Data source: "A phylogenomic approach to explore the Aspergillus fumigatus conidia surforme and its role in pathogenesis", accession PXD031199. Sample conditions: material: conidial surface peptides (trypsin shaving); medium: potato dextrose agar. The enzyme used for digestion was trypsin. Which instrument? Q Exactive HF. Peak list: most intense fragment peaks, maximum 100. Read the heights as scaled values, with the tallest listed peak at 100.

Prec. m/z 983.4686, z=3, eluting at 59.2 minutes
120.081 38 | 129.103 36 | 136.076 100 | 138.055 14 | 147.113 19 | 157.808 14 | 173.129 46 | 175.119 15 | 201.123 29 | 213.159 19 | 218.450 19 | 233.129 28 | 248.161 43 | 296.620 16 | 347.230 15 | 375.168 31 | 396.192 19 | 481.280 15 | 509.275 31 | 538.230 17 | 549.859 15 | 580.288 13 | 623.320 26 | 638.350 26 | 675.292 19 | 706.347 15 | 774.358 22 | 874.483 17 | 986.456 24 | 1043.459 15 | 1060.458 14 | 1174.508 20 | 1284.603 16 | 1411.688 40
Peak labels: 120.081 is imm(F); 129.103 is y1-18; 136.076 is imm(Y); 147.113 is y1; 173.129 is a2; 201.123 is b2; 248.161 is y2; 347.230 is y3; 375.168 is internal PYN; 509.275 is internal PPSNL; 538.230 is internal YPYN; 638.350 is y5; 675.292 is internal PYNYH; 706.347 is y11^2; 774.358 is internal PYNYHV; 874.483 is y7; 1411.688 is y11
Proposed peptide: SLPPSNLNTFDGMYPYNYHVYQVTK
Probability: 90%
Formula: C136H194N32O40S; Precursor mass error: -0.4 ppm; Cleavages seen: 7 of 24; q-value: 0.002; Neutral mass: 2947.384 Da; Order taken from the database: S1-L2, P3-Y14, P15-Y18, H19-V20, Y21-Q22